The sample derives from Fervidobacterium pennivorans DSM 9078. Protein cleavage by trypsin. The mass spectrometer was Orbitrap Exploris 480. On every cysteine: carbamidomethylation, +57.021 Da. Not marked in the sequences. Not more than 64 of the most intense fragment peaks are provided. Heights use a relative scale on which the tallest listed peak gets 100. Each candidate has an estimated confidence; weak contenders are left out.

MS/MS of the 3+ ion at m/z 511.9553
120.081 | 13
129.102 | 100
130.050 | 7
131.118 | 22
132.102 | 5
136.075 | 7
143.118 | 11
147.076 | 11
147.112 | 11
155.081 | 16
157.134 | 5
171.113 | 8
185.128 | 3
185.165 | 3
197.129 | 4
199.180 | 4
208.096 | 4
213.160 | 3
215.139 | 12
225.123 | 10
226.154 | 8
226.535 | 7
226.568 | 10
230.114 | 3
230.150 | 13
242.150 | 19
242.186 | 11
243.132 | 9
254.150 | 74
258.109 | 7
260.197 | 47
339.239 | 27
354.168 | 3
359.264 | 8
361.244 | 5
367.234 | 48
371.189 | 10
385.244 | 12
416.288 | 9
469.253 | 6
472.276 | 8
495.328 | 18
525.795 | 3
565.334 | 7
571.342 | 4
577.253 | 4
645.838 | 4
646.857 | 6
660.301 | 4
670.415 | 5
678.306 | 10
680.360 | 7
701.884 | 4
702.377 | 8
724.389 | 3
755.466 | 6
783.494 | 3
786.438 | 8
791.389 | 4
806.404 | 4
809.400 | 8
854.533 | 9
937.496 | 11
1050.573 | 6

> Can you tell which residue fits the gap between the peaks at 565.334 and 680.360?
With a residue mass of 115.027, asparagine (N) with deamidation matches the gap of 115.026.

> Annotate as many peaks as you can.
m/z 132.102: y1 +I
m/z 260.197: y2 +K
m/z 361.244: y3 +T
m/z 565.334: y5 +GF
m/z 680.360: y6 +N[Deamidated]
m/z 809.400: y7 +E
m/z 937.496: y8 +K
m/z 469.253: y8²⁺
m/z 1050.573: y9 +I
m/z 525.795: y9²⁺
m/z 646.857: y11²⁺ +EL
m/z 242.150: b2 +IQ
m/z 371.189: b3 +E
m/z 701.884: b12²⁺
m/z 242.186: y2-H2O
m/z 791.389: y7-H2O
m/z 702.377: y12-NH3²⁺
m/z 225.123: b2-NH3
m/z 354.168: b3-NH3
m/z 120.081: imm. F

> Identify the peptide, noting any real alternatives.
IQELIKEN[Deamidated]GFTKI
P(correct): 99%
Close rivals: n/a